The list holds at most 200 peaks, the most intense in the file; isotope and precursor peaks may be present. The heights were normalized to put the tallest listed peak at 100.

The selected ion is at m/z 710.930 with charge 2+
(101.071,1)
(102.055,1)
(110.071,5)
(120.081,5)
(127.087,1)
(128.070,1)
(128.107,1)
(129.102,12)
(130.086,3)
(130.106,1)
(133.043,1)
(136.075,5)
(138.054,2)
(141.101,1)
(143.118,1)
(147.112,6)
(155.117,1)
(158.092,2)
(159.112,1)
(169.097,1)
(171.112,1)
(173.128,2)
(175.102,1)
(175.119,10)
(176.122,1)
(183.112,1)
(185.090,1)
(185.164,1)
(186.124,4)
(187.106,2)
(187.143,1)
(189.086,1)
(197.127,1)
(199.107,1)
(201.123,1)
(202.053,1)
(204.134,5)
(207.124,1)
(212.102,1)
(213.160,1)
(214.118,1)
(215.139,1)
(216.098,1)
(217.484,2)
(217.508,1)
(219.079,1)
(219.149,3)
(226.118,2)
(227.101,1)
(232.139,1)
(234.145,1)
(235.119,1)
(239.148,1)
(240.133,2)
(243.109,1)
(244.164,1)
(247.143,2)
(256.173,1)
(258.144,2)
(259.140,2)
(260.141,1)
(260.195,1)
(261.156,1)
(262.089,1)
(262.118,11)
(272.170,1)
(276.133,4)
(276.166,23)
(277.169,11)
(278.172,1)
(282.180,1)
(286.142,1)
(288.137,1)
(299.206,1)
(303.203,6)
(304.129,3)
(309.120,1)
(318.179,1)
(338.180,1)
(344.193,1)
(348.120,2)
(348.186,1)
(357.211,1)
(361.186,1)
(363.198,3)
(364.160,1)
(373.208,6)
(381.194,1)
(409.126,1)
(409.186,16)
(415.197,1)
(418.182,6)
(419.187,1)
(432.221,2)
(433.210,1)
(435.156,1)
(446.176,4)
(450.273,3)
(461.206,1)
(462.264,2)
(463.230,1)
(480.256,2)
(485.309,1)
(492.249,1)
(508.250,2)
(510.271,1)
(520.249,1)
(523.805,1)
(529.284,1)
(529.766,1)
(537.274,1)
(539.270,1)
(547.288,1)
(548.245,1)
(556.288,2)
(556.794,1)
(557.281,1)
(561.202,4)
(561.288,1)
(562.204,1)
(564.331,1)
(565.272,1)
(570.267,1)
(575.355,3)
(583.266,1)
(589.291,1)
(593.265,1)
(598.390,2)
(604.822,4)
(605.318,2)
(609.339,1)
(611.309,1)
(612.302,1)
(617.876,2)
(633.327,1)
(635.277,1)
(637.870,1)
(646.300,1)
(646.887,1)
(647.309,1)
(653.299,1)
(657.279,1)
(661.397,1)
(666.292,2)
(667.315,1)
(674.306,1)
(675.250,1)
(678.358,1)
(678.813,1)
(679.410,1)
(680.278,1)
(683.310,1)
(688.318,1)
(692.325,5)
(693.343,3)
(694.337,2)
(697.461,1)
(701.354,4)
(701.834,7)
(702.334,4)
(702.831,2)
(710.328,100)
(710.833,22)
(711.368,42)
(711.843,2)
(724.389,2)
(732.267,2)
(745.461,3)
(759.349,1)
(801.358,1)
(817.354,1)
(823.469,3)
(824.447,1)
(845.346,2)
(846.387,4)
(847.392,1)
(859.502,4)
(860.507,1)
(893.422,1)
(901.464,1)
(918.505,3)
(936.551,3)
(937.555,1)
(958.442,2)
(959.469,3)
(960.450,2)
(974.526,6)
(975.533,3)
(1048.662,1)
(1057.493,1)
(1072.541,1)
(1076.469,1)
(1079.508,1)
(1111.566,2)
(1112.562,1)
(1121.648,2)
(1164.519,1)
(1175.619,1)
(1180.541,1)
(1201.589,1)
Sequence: VSLGKLVLTHPEK (very likely, 90%)
Formula: C65H113N17O18
Monoisotopic mass: 1419.8449 Da
Intensity explained: 11%
Cleavages seen: 11 of 12
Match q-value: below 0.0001
Observed mass: 1419.845 Da
Fragment ions: 147.11: y1+ | 373.21: y3+ | 510.27: y4+ | 611.31: y5+ | 724.39: y6+ | 823.47: y7+ | 936.55: y8+ | 1121.65: y10+ | 617.88: y11++ | 661.40: y12++ | 187.11: b2+ | 357.21: b4+ | 485.31: b5+ | 598.39: b6+ | 697.46: b7+ | 1048.66: b10+ | 637.87: b12++ | 129.10: y1-H2O+ | 130.09: y1-NH3+ | 258.14: y2-H2O+ | 492.25: y4-H2O+ | 169.10: b2-H2O+ | 282.18: b3-H2O+ | 159.11: a2+ | 102.06: E immonium | 110.07: H immonium | 130.11: y1-H2O+ M+1 | 937.56: y8+ M+1

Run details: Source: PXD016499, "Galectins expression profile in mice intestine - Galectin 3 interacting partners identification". Source species: Mus musculus. Sample conditions: strain: C57BL/6; material: jejunum enterocytes. Enzymatic digestion was performed using trypsin. Peptides were fragmented with HCD.